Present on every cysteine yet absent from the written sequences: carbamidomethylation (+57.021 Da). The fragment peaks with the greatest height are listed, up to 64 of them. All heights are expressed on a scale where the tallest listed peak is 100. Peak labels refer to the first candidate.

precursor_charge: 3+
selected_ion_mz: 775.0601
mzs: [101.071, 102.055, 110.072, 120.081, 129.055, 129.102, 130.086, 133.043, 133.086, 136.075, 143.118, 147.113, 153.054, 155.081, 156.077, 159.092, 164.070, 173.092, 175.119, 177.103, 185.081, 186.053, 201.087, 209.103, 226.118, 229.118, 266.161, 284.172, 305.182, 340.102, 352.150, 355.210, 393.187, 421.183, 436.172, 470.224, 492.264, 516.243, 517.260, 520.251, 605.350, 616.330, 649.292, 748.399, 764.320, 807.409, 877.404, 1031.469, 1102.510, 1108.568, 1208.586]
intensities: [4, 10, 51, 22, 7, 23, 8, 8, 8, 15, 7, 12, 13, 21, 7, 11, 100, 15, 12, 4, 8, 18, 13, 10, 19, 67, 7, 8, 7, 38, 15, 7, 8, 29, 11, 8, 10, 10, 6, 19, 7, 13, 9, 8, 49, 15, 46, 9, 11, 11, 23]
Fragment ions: 110.07 imm H; 764.32 b7; 877.40 b8; 421.18 b4; 129.10 y1-H2O; 226.12 internal PGA; 520.25 b5; 807.41 y7; 147.11 y1; 1102.51 b11; 1108.57 y10; 102.06 imm E; 492.26 y4; 516.24 b10++; 1031.47 b10; 649.29 b6; 284.17 y2; 130.09 y1-NH3; 393.19 a4; 605.35 y5; 266.16 y2-H2O; 355.21 y3
Peptide candidates: {"(+26.02)-AADHVEDLPGALSTLSDLHAHK": "medium"}
Measured neutral mass: 2322.158 Da

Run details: The sample under study is from Rattus norvegicus. Digestion protease: trypsin.